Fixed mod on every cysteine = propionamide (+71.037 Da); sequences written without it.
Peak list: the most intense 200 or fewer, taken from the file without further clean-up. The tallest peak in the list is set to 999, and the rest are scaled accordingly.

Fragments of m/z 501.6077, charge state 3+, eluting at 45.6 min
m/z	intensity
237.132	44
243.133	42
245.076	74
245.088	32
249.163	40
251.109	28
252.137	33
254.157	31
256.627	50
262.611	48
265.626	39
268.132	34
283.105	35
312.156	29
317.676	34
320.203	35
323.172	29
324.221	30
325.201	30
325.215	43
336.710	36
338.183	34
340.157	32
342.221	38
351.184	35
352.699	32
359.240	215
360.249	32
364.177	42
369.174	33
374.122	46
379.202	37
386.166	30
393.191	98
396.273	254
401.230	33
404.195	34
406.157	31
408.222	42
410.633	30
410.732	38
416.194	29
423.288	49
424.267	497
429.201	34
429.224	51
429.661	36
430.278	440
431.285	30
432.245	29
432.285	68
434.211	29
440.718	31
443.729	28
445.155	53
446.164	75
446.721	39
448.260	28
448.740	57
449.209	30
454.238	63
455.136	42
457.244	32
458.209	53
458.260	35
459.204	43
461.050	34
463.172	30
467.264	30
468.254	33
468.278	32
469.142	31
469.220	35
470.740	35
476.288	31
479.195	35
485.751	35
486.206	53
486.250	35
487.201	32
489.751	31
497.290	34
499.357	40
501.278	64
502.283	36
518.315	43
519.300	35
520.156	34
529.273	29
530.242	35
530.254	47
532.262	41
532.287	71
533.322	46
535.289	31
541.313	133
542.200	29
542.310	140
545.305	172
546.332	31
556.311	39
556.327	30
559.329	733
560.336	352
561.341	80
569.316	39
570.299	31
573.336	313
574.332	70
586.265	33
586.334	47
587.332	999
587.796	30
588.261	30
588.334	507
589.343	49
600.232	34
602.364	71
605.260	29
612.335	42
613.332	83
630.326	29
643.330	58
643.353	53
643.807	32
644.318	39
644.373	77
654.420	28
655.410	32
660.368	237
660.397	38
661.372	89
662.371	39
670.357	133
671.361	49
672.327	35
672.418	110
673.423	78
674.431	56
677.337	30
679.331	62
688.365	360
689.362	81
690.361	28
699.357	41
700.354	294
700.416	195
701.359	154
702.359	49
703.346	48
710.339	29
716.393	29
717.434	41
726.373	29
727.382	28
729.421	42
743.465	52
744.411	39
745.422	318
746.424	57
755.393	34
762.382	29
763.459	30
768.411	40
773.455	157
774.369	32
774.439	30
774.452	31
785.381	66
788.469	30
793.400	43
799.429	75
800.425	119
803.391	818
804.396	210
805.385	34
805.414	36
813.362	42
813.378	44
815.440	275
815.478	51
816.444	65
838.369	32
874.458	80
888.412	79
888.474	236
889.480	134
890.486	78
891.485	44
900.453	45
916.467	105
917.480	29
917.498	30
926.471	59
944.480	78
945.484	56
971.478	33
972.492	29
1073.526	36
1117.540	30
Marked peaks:
y3	359.240
y4	430.278
y6	688.365
y7	803.391
y8	916.467
b2	254.157
b3	325.201
b4	424.267
b5	587.332
b6	700.416
b7	815.440
b7^2	408.222
b8	944.480
b9	1073.526
y5-H2O	541.313
y6-H2O	670.357
y7-H2O	785.381
y7-H2O^2	393.191
b2-NH3	237.132
b5-H2O	569.316
b5-NH3	570.299
b8-H2O	926.471
a4	396.273
a6	672.418
internal-DE	245.076
internal-DEE	374.122
internal-DEEA	445.155
internal-IDEE	487.201
y4+i	431.285
b5+i	588.334
y6-H2O+i	671.361
a6+i	673.423
a6+2i	674.431
y7+i	804.396
b7+i	816.444
b8+i	945.484
Plausible peptides: {"RPAVYIDEEALAR": 0.99}
Modified residues: none | Calculated mass: 1501.7889 Da | Explained intensity: 40% | Bonds covered: 9 of 12 | Source protein: Laforin (EPM2A, O95278) | Residues: 300-312 | Residues the ladder does not order: R1-P2, L11-R13

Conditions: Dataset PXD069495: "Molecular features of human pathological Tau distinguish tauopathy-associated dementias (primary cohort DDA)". organism=Homo sapiens. Sample details: material: cerebral cortex; clinical group: chronic traumatic encephalopathy; extract: sarkosyl-insoluble fraction. Proteins were digested with trypsin. Instrument | timsTOF Pro.